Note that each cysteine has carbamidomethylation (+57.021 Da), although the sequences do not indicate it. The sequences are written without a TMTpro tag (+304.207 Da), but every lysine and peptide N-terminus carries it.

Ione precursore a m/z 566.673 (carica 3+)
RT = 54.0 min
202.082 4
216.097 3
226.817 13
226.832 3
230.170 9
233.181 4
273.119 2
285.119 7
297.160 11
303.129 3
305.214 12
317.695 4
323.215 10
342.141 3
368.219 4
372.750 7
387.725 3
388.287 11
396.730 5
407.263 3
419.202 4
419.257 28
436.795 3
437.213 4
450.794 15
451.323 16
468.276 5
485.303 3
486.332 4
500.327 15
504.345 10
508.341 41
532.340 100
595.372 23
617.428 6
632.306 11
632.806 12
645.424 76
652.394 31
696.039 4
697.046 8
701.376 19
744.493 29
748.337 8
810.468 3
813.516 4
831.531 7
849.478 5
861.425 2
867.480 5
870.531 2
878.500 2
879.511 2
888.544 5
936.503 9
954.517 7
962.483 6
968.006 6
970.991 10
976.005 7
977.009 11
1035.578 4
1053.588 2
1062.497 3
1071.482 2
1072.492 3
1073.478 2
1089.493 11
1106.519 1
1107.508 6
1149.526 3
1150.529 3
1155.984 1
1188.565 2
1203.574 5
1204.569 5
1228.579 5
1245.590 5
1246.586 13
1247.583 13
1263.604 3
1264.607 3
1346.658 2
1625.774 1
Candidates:
* NIIVSGGTGSGK (confident)
Modifications: only the fixed ones
Monoisotopic mass: 1696.9969 Da
Matched intensity: 57%
Cleavages seen: 10 of 11
Observed mass: 1696.997 Da
Peaks accounted for: 202.08 [int(SGG)] | 216.10 [int(GGT)] | 273.12 [int(GGTG)] | 303.13 [int(SGGT)] | 305.21 [cleaved tag] | 317.70 [y4-H2O++] | 368.22 [y5-H2O++] | 396.73 [y6-H2O++] | 419.26 [b1] | 451.32 [y1] | 504.35 [a2] | 508.34 [y2] | 532.34 [b2] | 595.37 [y3] | 617.43 [a3] | 645.42 [b3] | 652.39 [y4] | 744.49 [b4] | 810.47 [y6] | 813.52 [b5-H2O] | 831.53 [b5] | 849.48 [y7-H2O] | 867.48 [y7] | 870.53 [b6-H2O] | 888.54 [b6] | 936.50 [y8-H2O] | 954.52 [y8] | 1035.58 [y9-H2O] | 1053.59 [y9]

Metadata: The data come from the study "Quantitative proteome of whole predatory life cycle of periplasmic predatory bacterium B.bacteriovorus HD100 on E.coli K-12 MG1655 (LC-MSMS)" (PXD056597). The sample was taken from Bdellovibrio bacteriovorus HD100. The sample: strain: HD100 and K-12 MG1655; material: cell pellet; genotype: wild type; medium: Ca/HEPES buffer. Digestion protease: trypsin. MS/MS acquired on Orbitrap Fusion Lumos.